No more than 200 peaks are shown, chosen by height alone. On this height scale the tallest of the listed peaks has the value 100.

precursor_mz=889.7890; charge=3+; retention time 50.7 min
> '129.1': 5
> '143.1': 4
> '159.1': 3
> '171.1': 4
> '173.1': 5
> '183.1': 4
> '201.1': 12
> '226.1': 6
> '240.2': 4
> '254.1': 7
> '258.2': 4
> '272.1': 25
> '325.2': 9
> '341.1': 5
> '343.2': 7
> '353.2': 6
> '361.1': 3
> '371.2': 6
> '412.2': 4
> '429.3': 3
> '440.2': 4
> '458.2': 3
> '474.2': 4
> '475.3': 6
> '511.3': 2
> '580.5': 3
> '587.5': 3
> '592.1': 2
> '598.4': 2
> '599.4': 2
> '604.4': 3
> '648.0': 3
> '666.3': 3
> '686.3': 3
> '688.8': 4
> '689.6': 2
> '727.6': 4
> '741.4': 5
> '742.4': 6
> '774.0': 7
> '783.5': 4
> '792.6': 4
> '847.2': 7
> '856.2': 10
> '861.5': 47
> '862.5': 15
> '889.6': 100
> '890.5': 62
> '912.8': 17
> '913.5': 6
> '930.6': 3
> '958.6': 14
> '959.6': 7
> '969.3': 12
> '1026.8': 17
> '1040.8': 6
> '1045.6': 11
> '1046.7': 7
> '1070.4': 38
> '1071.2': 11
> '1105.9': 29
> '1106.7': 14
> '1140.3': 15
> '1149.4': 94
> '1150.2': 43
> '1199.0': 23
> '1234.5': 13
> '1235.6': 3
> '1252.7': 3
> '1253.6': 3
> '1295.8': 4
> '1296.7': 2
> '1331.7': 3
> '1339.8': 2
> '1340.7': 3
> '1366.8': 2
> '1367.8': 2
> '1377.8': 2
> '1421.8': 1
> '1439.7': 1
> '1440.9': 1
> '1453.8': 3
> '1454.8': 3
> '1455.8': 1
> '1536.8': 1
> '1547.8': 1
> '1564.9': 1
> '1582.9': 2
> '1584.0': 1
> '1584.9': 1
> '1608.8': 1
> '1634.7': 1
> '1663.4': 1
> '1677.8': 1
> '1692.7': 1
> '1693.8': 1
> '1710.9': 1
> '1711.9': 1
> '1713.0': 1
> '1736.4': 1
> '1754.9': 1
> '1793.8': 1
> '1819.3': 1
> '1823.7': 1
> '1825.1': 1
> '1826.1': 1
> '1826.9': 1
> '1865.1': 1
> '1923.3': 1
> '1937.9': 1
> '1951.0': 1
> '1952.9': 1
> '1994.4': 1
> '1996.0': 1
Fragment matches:
129.1 → y1-H2O
173.1 → a2
183.1 → b2-H2O
201.1 → b2
254.1 → b3-H2O
272.1 → b3
353.2 → b4-H2O
371.2 → b4
440.2 → b5-H2O
458.2 → b5
475.3 → y4
511.3 → b6-H2O
592.1 → y11++
598.4 → b7-H2O
604.4 → y5
727.6 → y14++
856.2 → y16++
861.5 → y8
862.5 → y8 13C
912.8 → y17++
958.6 → y9
959.6 → y9 13C
969.3 → y18++
1026.8 → y19++
1045.6 → y10
1046.7 → y10 13C
1070.4 → y20++
1105.9 → y21++
1140.3 → y22-H2O++
1149.4 → y22++
1199.0 → y23++
1234.5 → y24++
1295.8 → y12
1296.7 → y12 13C
1366.8 → y13
1367.8 → y13 13C
1453.8 → y14
1454.8 → y14 13C
1710.9 → y16
1711.9 → y16 13C
Ranked matches:
1. EAAVSASDILQESAIHSPGTVEKEAK - almost certain, 99%
PTMs: none
Chemical formula: C113H187N31O43
Theoretical neutral mass: 2666.3399 Da
Precursor error: +2.0 ppm
Matched intensity: 55%
Bonds covered: 18 of 25
From protein: Protein CUSTOS (CUSTOS, Q96C57)
Residues: 163-188
Organism: Homo sapiens
Observed mass: 2666.345 Da
Stretches of unproven order: E1-A2, Q11-E12, G19-V21, K23-K26

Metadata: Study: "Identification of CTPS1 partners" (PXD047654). The material is from Homo sapiens. The study asks which proteins associate with the CTP synthetase CTPS1. GFP-tagged CTPS1 or GFP alone was stably expressed in CTPS1-knockout HEK293T cells and pulled down with anti-GFP beads for interactor identification by LC-MS/MS, with four independent samples per bait. Conditions of this sample: strain: HEK293T; material: cells; extract: GFP-Trap immunoprecipitate, on-bead tryptic digest. The digest was prepared with trypsin. The mass spectrometer used was Orbitrap Fusion, with HCD as the fragmentation method. Low-resolution MS/MS; allow 0.5 m/z on fragment masses.